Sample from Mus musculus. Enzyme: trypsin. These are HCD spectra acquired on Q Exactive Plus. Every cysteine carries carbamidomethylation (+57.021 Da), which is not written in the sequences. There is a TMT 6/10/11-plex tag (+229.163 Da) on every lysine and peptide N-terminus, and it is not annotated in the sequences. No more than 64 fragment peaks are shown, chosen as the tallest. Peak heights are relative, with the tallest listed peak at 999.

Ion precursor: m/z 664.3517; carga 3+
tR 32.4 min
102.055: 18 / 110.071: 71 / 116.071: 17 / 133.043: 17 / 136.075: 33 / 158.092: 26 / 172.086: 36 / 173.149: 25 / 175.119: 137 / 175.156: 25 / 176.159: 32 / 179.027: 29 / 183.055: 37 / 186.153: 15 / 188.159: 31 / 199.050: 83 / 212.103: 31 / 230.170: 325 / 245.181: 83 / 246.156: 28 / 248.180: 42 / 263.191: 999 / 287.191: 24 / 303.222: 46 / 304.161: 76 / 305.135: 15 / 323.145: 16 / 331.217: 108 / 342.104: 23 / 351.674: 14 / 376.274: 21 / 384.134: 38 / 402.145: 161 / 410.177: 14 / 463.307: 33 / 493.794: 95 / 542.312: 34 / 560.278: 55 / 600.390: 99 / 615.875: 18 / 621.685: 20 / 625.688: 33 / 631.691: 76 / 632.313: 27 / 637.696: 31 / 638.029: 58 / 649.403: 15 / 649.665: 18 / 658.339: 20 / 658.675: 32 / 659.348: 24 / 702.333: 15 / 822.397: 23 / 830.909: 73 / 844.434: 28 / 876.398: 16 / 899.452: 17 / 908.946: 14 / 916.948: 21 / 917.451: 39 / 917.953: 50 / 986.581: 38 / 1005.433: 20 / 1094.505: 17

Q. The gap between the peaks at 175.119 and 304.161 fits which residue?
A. Measured gap 129.042 versus residue mass 129.043: a match to glutamate (E).

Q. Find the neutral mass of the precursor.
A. Computed: 1990.033 Da. Method: (m/z − 1.00728) × 3.

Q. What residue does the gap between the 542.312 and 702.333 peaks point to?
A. A difference of 160.021 is observed; it matches cysteine (C) with carbamidomethylation, residue mass 160.031.

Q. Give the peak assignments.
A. {"y(1)+": 175.119, "y(2)+": 304.161, "y(6)+": 986.581, "y(6)++": 493.794, "y(12)++": 830.909, "b(1)+": 331.217, "b(3)+": 542.312, "b(4)+": 702.333, "b(6)+": 876.398, "b(11)++": 844.434, "y(1)-NH3+": 158.092, "y(12)-NH3++": 822.397, "a(1)+": 303.222, "precursor-H2O+++": 658.339, "precursor-NH3+++": 658.675, "imm(E)": 102.055, "imm(C(cam))": 133.043, "whole tag": 230.170}

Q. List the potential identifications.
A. TPNCSSEPVKEER - probable

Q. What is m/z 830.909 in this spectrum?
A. The ion at m/z 830.909 is y(12)++, corresponding to the last 12 residues (PNCSSEPVKEER), charge 2+.